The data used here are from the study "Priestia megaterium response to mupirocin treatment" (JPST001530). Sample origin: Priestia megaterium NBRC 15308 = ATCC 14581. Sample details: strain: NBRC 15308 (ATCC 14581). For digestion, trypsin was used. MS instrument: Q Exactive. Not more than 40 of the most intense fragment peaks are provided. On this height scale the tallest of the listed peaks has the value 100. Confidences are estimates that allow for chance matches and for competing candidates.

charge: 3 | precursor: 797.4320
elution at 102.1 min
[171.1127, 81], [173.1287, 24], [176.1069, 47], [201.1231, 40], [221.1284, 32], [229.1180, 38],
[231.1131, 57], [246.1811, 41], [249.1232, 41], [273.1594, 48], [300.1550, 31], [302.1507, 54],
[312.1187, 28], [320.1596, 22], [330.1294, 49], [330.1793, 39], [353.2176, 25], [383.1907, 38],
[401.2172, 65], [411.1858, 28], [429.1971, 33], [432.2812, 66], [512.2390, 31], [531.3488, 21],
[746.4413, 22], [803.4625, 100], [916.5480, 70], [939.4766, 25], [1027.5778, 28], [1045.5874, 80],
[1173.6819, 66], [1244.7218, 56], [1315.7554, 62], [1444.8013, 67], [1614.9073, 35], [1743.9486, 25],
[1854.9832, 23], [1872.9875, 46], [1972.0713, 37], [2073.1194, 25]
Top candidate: VAFTVEEAVEAAKELGSQVSVVK
Conf.: 99%
Molecular formula: C106H176N26O36 | Theoretical neutral mass: 2389.2741 Da | Precursor error: +0.0 ppm | Backbone bonds with an ion: 18 of 22 | Measured neutral mass: 2389.274 Da
Labelled peaks:
- 803.46: y(8)+
- 171.11: b(2)+
- 1045.59: y(10)+
- 916.55: y(9)+
- 1444.80: y(14)+
- 432.28: y(4)+
- 1173.68: y(11)+
- 401.22: b(4)-H2O+
- 1315.76: y(13)+
- 231.11: int FT-H2O
- 1244.72: y(12)+
- 302.15: int AFT-H2O
- 330.13: int EEA
- 1872.99: y(18)+
- 246.18: y(2)+
- 249.12: int FT
- 201.12: int TV
- 229.12: int VE
- 1972.07: y(19)+
- 1614.91: y(16)+
- 429.20: int VEEA
- 221.13: int FT-CO
- 300.16: int EAV
- 1027.58: y(10)-H2O+
- 312.12: int EEA-H2O
- 1743.95: y(17)+
- 2073.12: y(20)+
- 173.13: y(3)++
- 1854.98: y(18)-H2O+
- 746.44: y(7)+
- 320.16: int AFT
- 531.35: y(5)+